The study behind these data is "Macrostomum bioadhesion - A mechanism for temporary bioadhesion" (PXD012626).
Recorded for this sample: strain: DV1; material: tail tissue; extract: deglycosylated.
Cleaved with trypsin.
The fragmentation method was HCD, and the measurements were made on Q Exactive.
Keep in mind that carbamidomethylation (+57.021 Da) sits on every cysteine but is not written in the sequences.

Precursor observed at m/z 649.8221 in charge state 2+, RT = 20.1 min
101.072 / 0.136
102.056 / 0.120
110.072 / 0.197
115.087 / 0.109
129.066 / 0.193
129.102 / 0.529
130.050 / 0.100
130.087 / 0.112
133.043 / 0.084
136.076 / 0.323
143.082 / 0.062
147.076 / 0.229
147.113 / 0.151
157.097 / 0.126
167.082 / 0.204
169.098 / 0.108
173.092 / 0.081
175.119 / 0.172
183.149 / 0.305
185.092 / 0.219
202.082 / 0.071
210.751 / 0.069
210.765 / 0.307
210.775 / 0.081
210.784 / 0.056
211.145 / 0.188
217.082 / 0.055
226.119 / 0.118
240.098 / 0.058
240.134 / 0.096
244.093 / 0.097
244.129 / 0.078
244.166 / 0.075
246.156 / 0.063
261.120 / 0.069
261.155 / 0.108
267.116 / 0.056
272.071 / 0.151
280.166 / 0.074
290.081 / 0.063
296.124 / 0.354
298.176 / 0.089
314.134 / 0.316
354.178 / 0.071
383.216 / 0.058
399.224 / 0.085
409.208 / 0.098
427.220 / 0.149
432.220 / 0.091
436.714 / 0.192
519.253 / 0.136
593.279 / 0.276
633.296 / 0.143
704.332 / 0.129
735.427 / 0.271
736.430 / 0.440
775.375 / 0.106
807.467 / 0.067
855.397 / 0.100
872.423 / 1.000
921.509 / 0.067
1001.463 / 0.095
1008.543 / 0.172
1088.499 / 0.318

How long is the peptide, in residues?
Residues: 13.

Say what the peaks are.
147.11 (y1), 261.16 (y2), 432.22 (y4), 519.25 (y5), 633.30 (y6), 704.33 (y7), 775.38 (y8), 872.42 (y9), 436.71 (y9(2+)), 1001.46 (y10), 1088.50 (y11), 593.28 (y12(2+)), 211.15 (b2), 298.18 (b3), 427.22 (b4), 129.10 (y1-18), 130.09 (y1-17), 244.13 (y2-17), 855.40 (y9-17), 280.17 (b3-18), 409.21 (b4-18), 183.15 (a2), 399.22 (a4), 240.13 (internal-PAA), 296.12 (internal-PSE-18), 314.13 (internal-PSE), 354.18 (internal-PAAN), 102.06 (imm(E))

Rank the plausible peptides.
LPSEPAANSGNNK
How sure: confident, 99%

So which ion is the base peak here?
mz=872.423; ion=y9; description=the last 9 residues (PAANSGNNK), charge 1+

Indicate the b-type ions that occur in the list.
b2, b3 and b4.